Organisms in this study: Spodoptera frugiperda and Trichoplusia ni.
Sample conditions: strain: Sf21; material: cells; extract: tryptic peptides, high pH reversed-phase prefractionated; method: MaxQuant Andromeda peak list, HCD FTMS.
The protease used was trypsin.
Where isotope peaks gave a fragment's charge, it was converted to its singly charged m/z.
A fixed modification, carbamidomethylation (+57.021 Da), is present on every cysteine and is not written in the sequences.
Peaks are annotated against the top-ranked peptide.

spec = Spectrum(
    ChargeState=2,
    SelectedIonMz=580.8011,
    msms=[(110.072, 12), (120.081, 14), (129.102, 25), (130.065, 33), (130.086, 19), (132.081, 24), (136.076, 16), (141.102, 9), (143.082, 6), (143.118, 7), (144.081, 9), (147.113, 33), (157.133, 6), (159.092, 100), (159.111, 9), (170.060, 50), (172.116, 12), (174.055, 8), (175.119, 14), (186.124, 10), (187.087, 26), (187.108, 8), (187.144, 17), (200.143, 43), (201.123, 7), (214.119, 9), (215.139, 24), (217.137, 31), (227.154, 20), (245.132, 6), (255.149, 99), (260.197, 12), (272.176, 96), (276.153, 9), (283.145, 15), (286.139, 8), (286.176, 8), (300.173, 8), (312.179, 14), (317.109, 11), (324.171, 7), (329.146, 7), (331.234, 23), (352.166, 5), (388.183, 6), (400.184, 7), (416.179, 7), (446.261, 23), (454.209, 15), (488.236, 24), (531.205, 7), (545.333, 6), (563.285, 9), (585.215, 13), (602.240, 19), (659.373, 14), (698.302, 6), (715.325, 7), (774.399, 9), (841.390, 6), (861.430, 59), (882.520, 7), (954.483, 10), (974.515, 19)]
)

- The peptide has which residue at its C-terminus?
  Lysine (K)

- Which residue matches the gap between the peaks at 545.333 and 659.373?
  Here the gap is 114.040, a match for asparagine (N) with its residue mass of 114.043.

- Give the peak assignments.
  147.113 is y1 +K, 260.197 is y2 +I, 331.234 is y3 +A, 446.261 is y4 +D, 545.333 is y5 +V, 659.373 is y6 +N, 774.399 is y7 +D, 861.430 is y8 +S, 974.515 is y9 +L, 300.173 is b2 +WL, 129.102 is y1-H2O, 130.086 is y1-NH3, 272.176 is a2, 286.139 is internal VDA, 317.109 is internal SDN, 329.146 is internal DNV, 400.184 is internal NVDA, 416.179 is internal SDNV, 159.092 is Imm-W

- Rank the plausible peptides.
  WLSDNVDAIK
Probability: 99%
Not ruled out: none close

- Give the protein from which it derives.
  Probable glycerol kinase (LOC118262039, A0A9R0CTN7, Spodoptera frugiperda), residues 157 to 166; it is shared, with other genes numbering 1.

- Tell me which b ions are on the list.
  b2.

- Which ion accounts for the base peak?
  Peak m/z 159.092 -> Imm-W: the immonium ion of tryptophan.

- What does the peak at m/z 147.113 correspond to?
  At m/z 147.113: y1, corresponding to the last residue (K), charge 1+.